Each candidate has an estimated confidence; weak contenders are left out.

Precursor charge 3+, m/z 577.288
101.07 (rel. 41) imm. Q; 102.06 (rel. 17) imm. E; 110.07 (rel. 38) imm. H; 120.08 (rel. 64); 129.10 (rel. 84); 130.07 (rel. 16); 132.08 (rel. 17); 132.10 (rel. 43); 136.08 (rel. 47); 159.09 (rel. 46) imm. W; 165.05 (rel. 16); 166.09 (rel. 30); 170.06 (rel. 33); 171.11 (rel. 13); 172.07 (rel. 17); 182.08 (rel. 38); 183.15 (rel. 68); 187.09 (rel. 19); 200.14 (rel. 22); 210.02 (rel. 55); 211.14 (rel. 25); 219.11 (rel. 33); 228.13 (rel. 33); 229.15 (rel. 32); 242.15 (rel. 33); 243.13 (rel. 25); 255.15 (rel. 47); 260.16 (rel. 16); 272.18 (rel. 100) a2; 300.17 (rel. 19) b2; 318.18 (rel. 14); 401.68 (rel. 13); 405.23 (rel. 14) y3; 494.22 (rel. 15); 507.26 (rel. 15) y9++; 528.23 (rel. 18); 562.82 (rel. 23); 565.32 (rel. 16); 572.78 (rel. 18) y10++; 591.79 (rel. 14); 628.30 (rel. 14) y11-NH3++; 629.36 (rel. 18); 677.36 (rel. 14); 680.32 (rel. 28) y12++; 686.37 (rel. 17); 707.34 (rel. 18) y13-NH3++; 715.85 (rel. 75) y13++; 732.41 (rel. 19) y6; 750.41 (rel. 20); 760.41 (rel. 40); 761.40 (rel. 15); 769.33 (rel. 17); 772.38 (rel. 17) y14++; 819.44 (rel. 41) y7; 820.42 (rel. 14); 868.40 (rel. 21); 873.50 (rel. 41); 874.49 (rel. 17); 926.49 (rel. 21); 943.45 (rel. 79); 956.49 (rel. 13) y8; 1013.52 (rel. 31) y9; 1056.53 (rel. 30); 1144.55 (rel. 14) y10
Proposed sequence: WIASQMGHSEVVRVM
Probability: 0.99
PTMs: none | Formula: C75H120N22O21S2 | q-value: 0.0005 | Protein: Ankyrin repeat domain-containing protein 29 (ANKRD29, Q8N6D5) | Species: Homo sapiens | Specificity: one end was not made by the enzyme | Order taken from the database: S4-Q5, E10-V12, R13-M15

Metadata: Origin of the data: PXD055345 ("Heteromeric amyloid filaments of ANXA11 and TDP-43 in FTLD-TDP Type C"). Taxon: Homo sapiens. Sample details: material: prefrontal cortex, sarkosyl-insoluble filament extract; clinical group: FTLD-TDP type C; extract: sarkosyl-insoluble, chymotrypsin digest; fraction: 2. Digest: chymotrypsin. How were the spectra acquired? On Q Exactive Plus, using HCD.